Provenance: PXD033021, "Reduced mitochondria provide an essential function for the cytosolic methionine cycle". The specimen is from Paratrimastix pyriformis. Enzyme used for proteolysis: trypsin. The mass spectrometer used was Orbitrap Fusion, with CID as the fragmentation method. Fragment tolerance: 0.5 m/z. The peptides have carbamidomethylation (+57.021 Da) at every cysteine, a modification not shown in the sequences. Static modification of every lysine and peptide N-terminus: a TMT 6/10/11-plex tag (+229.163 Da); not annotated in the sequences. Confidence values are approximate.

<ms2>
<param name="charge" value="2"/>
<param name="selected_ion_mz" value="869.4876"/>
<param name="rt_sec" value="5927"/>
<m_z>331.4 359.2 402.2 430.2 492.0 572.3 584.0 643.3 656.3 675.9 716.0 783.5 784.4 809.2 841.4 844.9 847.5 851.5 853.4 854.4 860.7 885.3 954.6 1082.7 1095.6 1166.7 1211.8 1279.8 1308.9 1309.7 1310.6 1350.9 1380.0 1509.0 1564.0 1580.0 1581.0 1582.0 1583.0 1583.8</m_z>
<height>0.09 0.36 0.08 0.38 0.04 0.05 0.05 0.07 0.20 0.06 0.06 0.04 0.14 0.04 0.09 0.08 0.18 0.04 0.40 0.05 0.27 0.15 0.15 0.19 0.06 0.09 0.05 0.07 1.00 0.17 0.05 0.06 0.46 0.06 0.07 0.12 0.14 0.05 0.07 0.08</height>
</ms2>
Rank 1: EAPEQTPLALAAAAR 0.99
Formula: C73[13C]4H129N20[15N]O24
Theoretical neutral mass: 1736.9624 Da
Intensity explained: 79%
Backbone bonds with an ion: 11 of 14
Protein: Regulator of MON1-CCZ1 complex N-terminal domain-containing protein (PAPYR_3464, A0ABQ8UPP9)
Residues: 1406-1420
Taxon: Paratrimastix pyriformis
Fragment annotation: y13 = 1308.9, y14 = 1380.0, y9 = 853.4, b2 = 430.2, b1 = 359.2, prec-H2O^2+ = 860.7, b4 = 656.3, y11 = 1082.7, y13 M+1 = 1309.7, b6 = 885.3, y10 = 954.6, b5 = 784.4, b9 = 1166.7, a1 = 331.4, a2 = 402.2, b14 = 1564.0, y7 = 643.3, b10 = 1279.8, b8 = 1095.6, b11 = 1350.9, y12 = 1211.8, y9 M+1 = 854.4, y6 = 572.3